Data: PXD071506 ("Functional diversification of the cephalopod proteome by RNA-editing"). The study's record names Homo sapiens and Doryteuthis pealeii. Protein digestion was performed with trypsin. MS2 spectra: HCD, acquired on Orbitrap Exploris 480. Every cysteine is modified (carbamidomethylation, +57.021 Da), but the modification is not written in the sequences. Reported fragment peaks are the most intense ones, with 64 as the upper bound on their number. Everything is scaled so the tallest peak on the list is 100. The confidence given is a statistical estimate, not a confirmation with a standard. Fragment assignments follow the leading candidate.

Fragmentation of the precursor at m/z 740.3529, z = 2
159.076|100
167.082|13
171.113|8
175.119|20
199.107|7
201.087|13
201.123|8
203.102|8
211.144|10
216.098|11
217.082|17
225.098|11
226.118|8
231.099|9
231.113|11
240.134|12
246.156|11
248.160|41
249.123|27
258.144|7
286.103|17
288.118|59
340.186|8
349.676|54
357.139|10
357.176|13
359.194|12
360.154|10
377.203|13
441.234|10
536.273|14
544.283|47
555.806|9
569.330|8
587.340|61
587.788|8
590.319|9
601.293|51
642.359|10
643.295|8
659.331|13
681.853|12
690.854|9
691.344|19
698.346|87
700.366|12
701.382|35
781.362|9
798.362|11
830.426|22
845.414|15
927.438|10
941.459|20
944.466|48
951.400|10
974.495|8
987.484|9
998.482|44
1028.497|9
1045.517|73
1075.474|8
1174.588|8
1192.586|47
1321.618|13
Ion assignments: 248.16 y2, 377.20 y3, 587.34 y5, 701.38 y6, 830.43 y7, 944.47 y8, 1045.52 y9, 1192.59 y10, 1321.62 y11, 159.08 b2, 288.12 b3, 359.19 y3-18, 569.33 y5-18, 927.44 y8-17, 1028.50 y9-17, 587.79 y10-18^2, 201.09 int(AE), 203.10 int(ET-28), 211.14 int(PL), 216.10 int(TN), 231.10 int(ET), 231.11 int(FT-18), 249.12 int(FT), 340.19 int(PLE), 441.23 int(PLET)
Best match: SAEFTNENPLETK (confidence 99%)
Elemental formula: C63H98N16O25; Explained intensity: 50%; Bonds covered: 9 of 12; Measured neutral mass: 1478.691 Da; Residues whose order the peaks leave open: S1-A2, P9-L10, T12-K13